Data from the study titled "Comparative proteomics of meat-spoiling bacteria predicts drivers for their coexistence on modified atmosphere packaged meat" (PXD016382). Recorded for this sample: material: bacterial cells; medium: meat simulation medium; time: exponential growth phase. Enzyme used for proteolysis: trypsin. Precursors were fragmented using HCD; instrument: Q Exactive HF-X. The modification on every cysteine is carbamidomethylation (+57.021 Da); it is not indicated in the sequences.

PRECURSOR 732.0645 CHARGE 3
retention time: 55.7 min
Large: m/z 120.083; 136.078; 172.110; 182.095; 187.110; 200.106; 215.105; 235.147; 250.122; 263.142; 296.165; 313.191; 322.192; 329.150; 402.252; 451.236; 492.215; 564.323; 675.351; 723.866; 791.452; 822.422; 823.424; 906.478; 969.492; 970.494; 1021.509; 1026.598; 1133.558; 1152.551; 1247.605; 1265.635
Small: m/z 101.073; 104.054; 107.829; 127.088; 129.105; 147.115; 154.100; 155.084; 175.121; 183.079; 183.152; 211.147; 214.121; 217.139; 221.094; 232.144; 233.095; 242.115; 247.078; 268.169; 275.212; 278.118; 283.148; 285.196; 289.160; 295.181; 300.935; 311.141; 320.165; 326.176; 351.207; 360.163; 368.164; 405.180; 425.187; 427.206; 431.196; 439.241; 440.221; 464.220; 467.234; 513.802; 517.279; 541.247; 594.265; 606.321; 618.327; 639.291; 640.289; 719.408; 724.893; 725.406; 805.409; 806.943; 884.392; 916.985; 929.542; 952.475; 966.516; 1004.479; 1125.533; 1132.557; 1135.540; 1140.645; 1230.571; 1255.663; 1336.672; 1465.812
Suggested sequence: VYVGYFPLDNPPIISDEKK
Confidence in the match: high
Elemental formula: C104H156N22O30
Theoretical neutral mass: 2193.1358 Da
Matched intensity: 18%
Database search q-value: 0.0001
Protein: SDR family oxidoreductase (MX635_09390, A0AAW8RB38)
Protein positions: 176-194
Protein's organism: Carnobacterium divergens
Observed mass: 2193.172 Da
Stretches of unproven order: V1-Y2, G4-Y5, P7-L8, P12-I13, S15-E17
Assigned peaks:
147.115 y1
275.212 y2
606.321 y5
719.408 y6
929.542 y8
1026.598 y9
513.802 y9²⁺
1140.645 y10
1255.663 y11
1465.812 y13
806.943 y14²⁺
916.985 y16²⁺
966.516 y17²⁺
263.142 b2
1265.635 b11
129.105 y1-H2O
724.893 y13-NH3²⁺
235.147 a2
120.083 imm F
136.078 imm Y
Looks chimeric with: QAIMDDNLLEFR/2 at m/z 732.87, with y1 175.121, b2 200.106, b3 313.191, y2 322.192, y3 451.236, y4 564.323, y6 791.452, y7 906.478, y8 1021.509, y9 1152.551, y11 1336.672